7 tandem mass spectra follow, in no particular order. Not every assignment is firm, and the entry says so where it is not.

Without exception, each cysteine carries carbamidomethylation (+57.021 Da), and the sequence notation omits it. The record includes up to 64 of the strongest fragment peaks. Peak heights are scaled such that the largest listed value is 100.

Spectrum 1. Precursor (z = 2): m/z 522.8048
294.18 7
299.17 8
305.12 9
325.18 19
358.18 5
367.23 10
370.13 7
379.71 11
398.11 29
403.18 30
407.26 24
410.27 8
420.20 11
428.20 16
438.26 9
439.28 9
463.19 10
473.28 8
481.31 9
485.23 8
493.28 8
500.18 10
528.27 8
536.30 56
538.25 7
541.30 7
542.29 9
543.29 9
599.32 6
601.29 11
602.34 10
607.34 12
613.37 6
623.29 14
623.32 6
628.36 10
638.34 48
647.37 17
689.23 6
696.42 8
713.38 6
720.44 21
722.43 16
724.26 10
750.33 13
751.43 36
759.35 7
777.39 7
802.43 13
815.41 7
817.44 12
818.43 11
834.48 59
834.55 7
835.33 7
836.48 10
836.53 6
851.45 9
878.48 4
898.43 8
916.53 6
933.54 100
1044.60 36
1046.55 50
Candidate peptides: no confident match

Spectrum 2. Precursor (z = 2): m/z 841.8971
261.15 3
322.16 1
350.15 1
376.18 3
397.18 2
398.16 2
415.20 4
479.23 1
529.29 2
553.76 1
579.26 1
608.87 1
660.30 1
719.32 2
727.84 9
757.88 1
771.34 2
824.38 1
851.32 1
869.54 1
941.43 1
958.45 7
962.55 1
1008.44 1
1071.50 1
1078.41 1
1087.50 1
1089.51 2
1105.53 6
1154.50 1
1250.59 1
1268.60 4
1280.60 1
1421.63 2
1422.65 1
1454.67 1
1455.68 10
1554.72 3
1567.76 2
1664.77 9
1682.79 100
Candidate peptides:
1. EVWYFGLQYVDNK + a sodium ion in place of a proton (+21.982 Da) (site open) (prob. 90%)
What each peak is: 398.16 is y3, 660.30 is y5, 958.45 is y8, 1105.53 is y9, 1268.60 is y10, 1454.67 is y11, 727.84 is y11 2+, 415.20 is b3, 1422.65 is b11, 479.23 is y4-H2O, 771.34 is y6-NH3, 941.43 is y8-NH3, 1087.50 is y9-H2O, 1250.59 is y10-H2O, 719.32 is y11-NH3 2+, 397.18 is b3-H2O, 1682.79 is prec

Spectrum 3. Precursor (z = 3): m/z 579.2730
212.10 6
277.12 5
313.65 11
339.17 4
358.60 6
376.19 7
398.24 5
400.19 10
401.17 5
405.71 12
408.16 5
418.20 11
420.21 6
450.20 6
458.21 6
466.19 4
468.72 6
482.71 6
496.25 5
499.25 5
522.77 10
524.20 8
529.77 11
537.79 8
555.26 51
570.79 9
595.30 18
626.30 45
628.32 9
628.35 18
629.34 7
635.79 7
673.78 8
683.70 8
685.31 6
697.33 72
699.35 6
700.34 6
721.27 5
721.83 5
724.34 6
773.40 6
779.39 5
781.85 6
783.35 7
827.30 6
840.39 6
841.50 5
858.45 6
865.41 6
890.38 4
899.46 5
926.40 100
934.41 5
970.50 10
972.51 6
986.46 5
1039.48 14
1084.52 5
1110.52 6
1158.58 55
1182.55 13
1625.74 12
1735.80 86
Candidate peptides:
1. KHEAFE[Dehydrated]SDLAAHQDR (prob. 35%)
2. KHE[Dehydrated]AFESDLAAHQDR (prob. 20%)
3. KHEAFES[Dehydrated]DLAAHQDR (prob. 15%)
4. KHEAFESD[Dehydrated]LAAHQDR (prob. 15%)
The fragments leave the site open.
What each peak is (best match): 418.20 is y3, 555.26 is y4, 626.30 is y5, 313.65 is y5 2+, 697.33 is y6, 405.71 is y7 2+, 635.79 is y11 2+, 724.34 is b6, 926.40 is b8, 1039.48 is b9, 1110.52 is b10, 400.19 is y3-H2O, 401.17 is y3-NH3, 595.30 is b5-H2O, 1735.80 is prec

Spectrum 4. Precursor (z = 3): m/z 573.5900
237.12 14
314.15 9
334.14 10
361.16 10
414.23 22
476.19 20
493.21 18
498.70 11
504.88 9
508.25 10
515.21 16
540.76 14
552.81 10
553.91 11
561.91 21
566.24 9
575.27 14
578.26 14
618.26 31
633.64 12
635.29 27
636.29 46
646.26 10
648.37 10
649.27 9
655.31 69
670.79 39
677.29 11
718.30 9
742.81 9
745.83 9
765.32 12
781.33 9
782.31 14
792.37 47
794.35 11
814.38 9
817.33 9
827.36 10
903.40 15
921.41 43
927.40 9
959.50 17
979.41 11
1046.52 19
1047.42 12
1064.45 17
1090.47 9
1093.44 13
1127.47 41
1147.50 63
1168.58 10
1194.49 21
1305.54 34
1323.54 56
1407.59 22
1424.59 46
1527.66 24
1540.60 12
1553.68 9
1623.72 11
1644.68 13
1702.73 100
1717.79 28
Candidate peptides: no reliable match

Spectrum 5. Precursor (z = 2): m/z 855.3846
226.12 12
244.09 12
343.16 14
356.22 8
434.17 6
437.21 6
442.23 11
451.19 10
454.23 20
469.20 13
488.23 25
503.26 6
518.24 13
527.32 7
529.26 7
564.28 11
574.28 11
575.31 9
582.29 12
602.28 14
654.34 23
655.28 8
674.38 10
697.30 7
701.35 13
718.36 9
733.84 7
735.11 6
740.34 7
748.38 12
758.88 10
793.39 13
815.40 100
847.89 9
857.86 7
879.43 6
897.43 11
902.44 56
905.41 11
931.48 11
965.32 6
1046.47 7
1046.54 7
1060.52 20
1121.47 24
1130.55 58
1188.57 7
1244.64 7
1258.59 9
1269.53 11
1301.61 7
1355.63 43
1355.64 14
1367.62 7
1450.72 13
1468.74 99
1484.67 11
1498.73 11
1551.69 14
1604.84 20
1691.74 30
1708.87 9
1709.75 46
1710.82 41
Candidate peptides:
1. QDVVFTDEMAHFDR (prob. 65%)
What each peak is: 437.21 is y3, 574.28 is y4, 905.41 is y7, 1121.47 is y9, 1367.62 is y11, 733.84 is y12 2+, 244.09 is b2, 343.16 is b3, 442.23 is b4

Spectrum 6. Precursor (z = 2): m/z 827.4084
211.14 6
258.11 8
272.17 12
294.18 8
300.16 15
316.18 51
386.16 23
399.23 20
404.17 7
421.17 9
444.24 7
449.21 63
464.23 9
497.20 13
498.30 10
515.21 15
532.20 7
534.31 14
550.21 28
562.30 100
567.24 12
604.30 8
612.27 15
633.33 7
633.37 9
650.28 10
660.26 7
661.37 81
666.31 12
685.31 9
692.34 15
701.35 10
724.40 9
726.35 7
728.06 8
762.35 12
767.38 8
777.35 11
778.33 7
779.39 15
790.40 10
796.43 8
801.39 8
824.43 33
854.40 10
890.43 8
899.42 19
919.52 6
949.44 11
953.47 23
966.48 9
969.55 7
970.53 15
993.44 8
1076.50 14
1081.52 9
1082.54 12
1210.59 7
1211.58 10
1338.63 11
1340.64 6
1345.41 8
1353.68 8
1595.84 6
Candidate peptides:
1. YVWLVYEQEQPLS (prob. 99%)
PTMs: none
Precursor mass error: -3.9 ppm
Matched intensity: 56%
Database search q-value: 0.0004
Residues the ladder does not order: Y1-W3, P11-S13
What each peak is: 316.18 is y3, 444.24 is y4, 701.35 is y6, 993.44 is y8, 449.21 is b3, 562.30 is b4, 661.37 is b5, 824.43 is b6, 953.47 is b7, 1081.52 is b8, 1338.63 is b10, 534.31 is a4, 633.37 is a5, 796.43 is a6, 211.14 is PL internal, 386.16 is QEQ internal, 399.23 is VWL internal, 421.17 is YEQ internal, 498.30 is VWLV internal, 515.21 is EQEQ internal, 550.21 is YEQE internal

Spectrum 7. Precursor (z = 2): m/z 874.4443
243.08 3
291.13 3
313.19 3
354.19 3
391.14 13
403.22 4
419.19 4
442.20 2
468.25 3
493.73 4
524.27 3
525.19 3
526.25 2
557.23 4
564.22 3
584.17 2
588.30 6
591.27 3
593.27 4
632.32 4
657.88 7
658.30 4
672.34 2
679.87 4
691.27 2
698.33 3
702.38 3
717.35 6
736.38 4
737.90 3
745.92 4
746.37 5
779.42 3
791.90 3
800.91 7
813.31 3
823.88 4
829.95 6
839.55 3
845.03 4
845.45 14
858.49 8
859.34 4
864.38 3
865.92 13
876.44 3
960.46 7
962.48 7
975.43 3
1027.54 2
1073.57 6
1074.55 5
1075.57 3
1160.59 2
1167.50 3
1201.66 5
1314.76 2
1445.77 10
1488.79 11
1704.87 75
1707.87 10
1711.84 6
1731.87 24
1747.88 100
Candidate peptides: not identified

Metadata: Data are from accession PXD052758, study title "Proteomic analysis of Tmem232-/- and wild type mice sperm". Origin (species): Mus musculus. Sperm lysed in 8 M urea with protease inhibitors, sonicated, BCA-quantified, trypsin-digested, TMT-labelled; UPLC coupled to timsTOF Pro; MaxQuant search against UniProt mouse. enzyme=trypsin. Instrument for these spectra: timsTOF Pro. Where isotope peaks gave a fragment's charge, it was converted to its singly charged m/z.